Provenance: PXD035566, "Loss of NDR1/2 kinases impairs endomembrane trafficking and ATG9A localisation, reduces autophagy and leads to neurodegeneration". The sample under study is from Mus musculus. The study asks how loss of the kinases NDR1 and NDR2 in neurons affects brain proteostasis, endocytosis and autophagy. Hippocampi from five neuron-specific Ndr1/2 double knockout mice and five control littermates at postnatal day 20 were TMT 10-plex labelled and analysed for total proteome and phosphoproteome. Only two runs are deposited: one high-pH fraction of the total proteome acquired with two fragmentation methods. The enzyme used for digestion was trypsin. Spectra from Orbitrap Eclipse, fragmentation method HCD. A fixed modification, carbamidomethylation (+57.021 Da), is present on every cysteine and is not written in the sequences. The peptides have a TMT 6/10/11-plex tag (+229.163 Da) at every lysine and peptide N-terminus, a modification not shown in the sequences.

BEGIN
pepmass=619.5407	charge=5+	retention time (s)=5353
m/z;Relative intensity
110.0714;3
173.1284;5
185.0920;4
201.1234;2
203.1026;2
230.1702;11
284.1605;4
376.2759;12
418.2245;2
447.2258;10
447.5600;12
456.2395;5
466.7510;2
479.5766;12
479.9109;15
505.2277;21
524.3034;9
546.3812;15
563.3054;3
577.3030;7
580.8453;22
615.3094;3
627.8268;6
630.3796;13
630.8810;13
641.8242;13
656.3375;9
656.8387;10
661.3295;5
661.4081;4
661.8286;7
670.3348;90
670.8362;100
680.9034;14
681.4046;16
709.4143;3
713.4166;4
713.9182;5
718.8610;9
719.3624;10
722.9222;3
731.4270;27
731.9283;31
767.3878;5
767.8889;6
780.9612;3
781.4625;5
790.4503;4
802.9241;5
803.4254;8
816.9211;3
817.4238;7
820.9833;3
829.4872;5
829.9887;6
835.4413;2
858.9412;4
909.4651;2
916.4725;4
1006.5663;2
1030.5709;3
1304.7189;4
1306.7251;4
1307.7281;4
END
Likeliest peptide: CDLHRLEEGPPVTTVLTREDGLK [high]
Modified residues: only the fixed ones
Molecular formula: C128[13C]8H227N35[15N]2O42S
Calculated mass: 3092.6694 Da
Intensity explained: 86%
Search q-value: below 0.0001
Source protein: Pyruvate dehydrogenase E1 component subunit alpha, somatic form, mitochondrial (Pdha1, P35486)
Organism: Mus musculus
Observed mass: 3092.667 Da
Order not fixed by the main ion series: C1-D2, L3-R5, L6-E7, T17-R18, G21-L22
Interpreted peaks: 376.2759 -> y1 | 546.3812 -> y3 | 661.4081 -> y4 | 790.4503 -> y5 | 524.3034 -> y7²⁺ | 580.8453 -> y8²⁺ | 630.3796 -> y9²⁺ | 680.9034 -> y10²⁺ | 731.4270 -> y11²⁺ | 780.9612 -> y12²⁺ | 829.4872 -> y13²⁺ | 505.2277 -> b2 | 456.2395 -> b5²⁺ | 577.3030 -> b7²⁺ | 641.8242 -> b8²⁺ | 670.3348 -> b9²⁺ | 447.2258 -> b9³⁺ | 718.8610 -> b10²⁺ | 479.5766 -> b10³⁺ | 767.3878 -> b11²⁺ | 816.9211 -> b12²⁺ | 1030.5709 -> y7-NH3 | 661.3295 -> b9-H2O²⁺ | 173.1284 -> int. VT-CO | 185.0920 -> int. TT-H2O | 201.1234 -> int. VT | 203.1026 -> int. TT | 110.0714 -> imm H | 230.1702 -> tag ion | 447.5600 -> b9³⁺ iso1 | 479.9109 -> b10³⁺ iso1 | 630.8810 -> y9²⁺ iso1 | 661.8286 -> b9-H2O²⁺ iso1 | 670.8362 -> b9²⁺ iso1 | 681.4046 -> y10²⁺ iso1 | 719.3624 -> b10²⁺ iso1 | 731.9283 -> y11²⁺ iso1 | 767.8889 -> b11²⁺ iso1 | 781.4625 -> y12²⁺ iso1 | 817.4238 -> b12²⁺ iso1 | 829.9887 -> y13²⁺ iso1